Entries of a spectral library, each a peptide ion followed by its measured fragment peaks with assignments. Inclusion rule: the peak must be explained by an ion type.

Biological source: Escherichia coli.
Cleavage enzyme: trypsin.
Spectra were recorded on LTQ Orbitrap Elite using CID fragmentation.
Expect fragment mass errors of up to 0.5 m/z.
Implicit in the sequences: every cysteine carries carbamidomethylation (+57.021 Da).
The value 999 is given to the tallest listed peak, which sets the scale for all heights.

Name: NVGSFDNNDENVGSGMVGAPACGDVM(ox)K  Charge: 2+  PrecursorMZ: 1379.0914
893.3 [999] <y8> / 894.2 [721] <y8 isotope> / 1021.3 [669] <y10> / 1452.5 [561] <y15> / 1453.5 [483] <y15 isotope> / 1022.3 [316] <y10 isotope> / 1120.5 [311] <y11> / 1288.5 [265] <b12-NH3> / 1719.6 [261] <b17-NH3> / 1308.4 [238] <y13> /
1794.6 [235] <y18> / 964.3 [234] <y9> / 1305.6 [222] <b12> / 1736.6 [183] <b17> / 1551.6 [175] <y16> / 1287.3 [175] <b12-H2O> / 725.2 [161] <y6> / 1847.7 [158] <b19-NH3> / 1289.3 [157] <b12-NH3 isotope> / 1121.5 [138] <y11 isotope> /
1665.6 [124] <y17> / 1720.7 [121] <b17-NH3 isotope> / 1306.5 [94] <b12 isotope> / 1718.7 [93] <b17-H2O> / 1309.5 [93] <y13 isotope> / 1206.5 [91] <b11> / 1489.6 [69] <b15-NH3> / 965.3 [63] <y9 isotope> / 1251.5 [58] <y12> / 620.3 [57] <b6> /
393.1 [50] <y3> / 1620.5 [48] <b16-NH3> / 1074.3 [48] <b10-H2O> / 1621.5 [47] <b16-NH3 isotope>
How sure: high, 99%

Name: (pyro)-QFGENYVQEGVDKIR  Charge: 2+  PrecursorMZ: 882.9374
722.2 [999] <b6> / 687.3 [538] <y6> / 416.2 [523] <y3> / 944.4 [520] <y8> / 723.1 [385] <b6 isotope> / 816.3 [345] <y7> / 945.4 [274] <y8 isotope> / 927.4 [270] <y8-NH3> / 1043.4 [250] <y9> / 531.2 [219] <y4> /
688.5 [181] <y6 isotope> / 559.1 [179] <b5> / 817.3 [175] <y7 isotope> / 821.3 [153] <b7> / 1078.3 [150] <b9> / 928.6 [118] <y8-NH3 isotope> / 1025.4 [110] <y9-H2O> / 630.3 [103] <y5> / 417.3 [99] <y3 isotope> / 532.3 [86] <y4 isotope> /
259.1 [78] <b2> / 926.4 [70] <y8-H2O> / 704.2 [67] <b6-H2O> / 822.3 [57] <b7 isotope> / 1234.6 [47] <b11> / 827.4 [43] <y14^2> / 1206.7 [35] <y10> / 669.3 [35] <y6-H2O> / 514.2 [31] <y4-NH3>
How sure: high, 99%